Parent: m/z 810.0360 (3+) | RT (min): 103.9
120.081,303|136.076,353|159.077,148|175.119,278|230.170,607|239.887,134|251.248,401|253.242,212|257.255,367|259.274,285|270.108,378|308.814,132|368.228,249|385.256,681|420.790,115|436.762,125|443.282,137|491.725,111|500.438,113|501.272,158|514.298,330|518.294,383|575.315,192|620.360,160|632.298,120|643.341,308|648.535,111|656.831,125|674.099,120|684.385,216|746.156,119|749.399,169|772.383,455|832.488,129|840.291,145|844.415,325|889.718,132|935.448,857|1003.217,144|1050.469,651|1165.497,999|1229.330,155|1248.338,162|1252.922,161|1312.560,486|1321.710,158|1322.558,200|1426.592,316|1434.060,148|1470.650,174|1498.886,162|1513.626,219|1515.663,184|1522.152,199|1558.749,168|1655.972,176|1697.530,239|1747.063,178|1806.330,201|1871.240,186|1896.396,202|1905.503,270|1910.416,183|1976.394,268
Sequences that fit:
1) C(+57.02)K(+229.16)GPGDASNFDDYEEEPLR (99%)
Mods: carbamidomethylation on C1 and a TMT 6/10/11-plex tag on K2 | Chemical formula: C100[13C]4H155N26[15N]O38S | Calculated monoisotopic mass: 2427.0852 Da | Mass error: +0.4 ppm | Explained intensity: 54% | Bonds covered: 14 of 18 | Source protein: cAMP-dependent protein kinase (MGAL_10B009927, A0A8B6GI48) | Protein's organism: Mytilus galloprovincialis | Neutral mass: 2427.086 Da | Residues whose order the peaks leave open: C1-K2, P4-D6, P17-L18
Fragment matches:
120.081,303 <Imm-F>|136.076,353 <Imm-Y>|159.077,148 <int. AS>|175.119,278 <y1+>|230.170,607 <cleaved tag>|239.887,134 <unknown>|251.248,401 <unknown>|253.242,212 <unknown>|257.255,367 <unknown>|259.274,285 <unknown>|270.108,378 <int. PGD>|308.814,132 <unknown>|368.228,249 <y3-NH3+>|385.256,681 <y3+>|420.790,115 <unknown>|436.762,125 <unknown>|443.282,137 <unknown>|491.725,111 <unknown>|500.438,113 <unknown>|501.272,158 <b2-NH3+>|514.298,330 <y4+>|518.294,383 <b2+>|575.315,192 <b3+>|620.360,160 <unknown>|632.298,120 <b10++>|643.341,308 <y5+>|648.535,111 <unknown>|656.831,125 <unknown>|674.099,120 <unknown>|684.385,216 <unknown>|746.156,119 <unknown>|749.399,169 <unknown>|772.383,455 <y6+>|832.488,129 <unknown>|840.291,145 <unknown>|844.415,325 <b6+>|889.718,132 <unknown>|935.448,857 <y7+>|1003.217,144 <unknown>|1050.469,651 <y8+>|1165.497,999 <y9+>|1229.330,155 <unknown>|1248.338,162 <unknown>|1252.922,161 <unknown>|1312.560,486 <y10+>|1321.710,158 <unknown>|1322.558,200 <unknown>|1426.592,316 <y11+>|1434.060,148 <unknown>|1470.650,174 <unknown>|1498.886,162 <unknown>|1513.626,219 <y12+>|1515.663,184 <unknown>|1522.152,199 <unknown>|1558.749,168 <unknown>|1655.972,176 <unknown>|1697.530,239 <unknown>|1747.063,178 <unknown>|1806.330,201 <unknown>|1871.240,186 <unknown>|1896.396,202 <unknown>|1905.503,270 <unknown>|1910.416,183 <unknown>|1976.394,268 <unknown>

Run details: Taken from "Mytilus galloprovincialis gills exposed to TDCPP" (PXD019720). The sample was taken from Mytilus galloprovincialis. Sample conditions: run type: fraction series; material: gills; mixed conditions: control, solvent control (acetone) and TDCPP 10 µg/L at 7 and 28 days; extract: high pH reversed-phase peptide fraction; fraction: fraction 1. Proteolysis was carried out with trypsin. Run on LTQ Orbitrap Elite.